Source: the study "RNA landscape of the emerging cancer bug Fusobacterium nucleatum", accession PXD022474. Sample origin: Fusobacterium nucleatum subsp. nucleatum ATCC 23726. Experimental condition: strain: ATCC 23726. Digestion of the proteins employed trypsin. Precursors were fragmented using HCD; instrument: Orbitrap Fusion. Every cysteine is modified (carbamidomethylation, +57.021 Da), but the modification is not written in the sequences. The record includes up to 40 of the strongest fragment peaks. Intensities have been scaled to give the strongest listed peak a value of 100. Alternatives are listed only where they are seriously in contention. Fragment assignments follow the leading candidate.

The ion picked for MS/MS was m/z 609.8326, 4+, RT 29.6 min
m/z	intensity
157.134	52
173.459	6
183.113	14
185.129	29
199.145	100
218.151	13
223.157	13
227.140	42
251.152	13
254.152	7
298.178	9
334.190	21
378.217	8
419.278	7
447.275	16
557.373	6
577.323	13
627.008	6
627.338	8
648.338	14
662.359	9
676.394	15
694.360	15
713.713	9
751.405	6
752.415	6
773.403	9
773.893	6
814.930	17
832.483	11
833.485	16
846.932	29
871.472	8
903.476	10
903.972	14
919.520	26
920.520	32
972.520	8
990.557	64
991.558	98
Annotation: y2 at 218.151, y12^2 at 694.360, y14^2 at 773.403, y15^2 at 846.932, y16^2 at 903.476, y17^3 at 648.338, y19^3 at 713.713, y20^3 at 751.405, b2 at 185.129, y12-CH4SO^2 at 662.359, y15-CH4SO^2 at 814.930, y16-CH4SO^2 at 871.472, a2 at 157.134, internal PVH at 334.190, internal IPVH at 447.275, y16^2 13C at 903.972
Peptide: AIIPVHIFGTPANM[Oxidation]DRINEIAK
Confidence: fairly confident
Chemical formula: C109H178N30O31S; Error: +0.7 ppm; Explained intensity: 34%; Backbone bonds with an ion: 8 of 21; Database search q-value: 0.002; From protein: DegT/DnrJ/EryC1/StrS aminotransferase family protein (degT, D5RFH1); Species: Fusobacterium nucleatum; Measured neutral mass: 2435.301 Da; Order taken from the database: A1-I2, P4-V5, G9-T10, P11-I20, A21-K22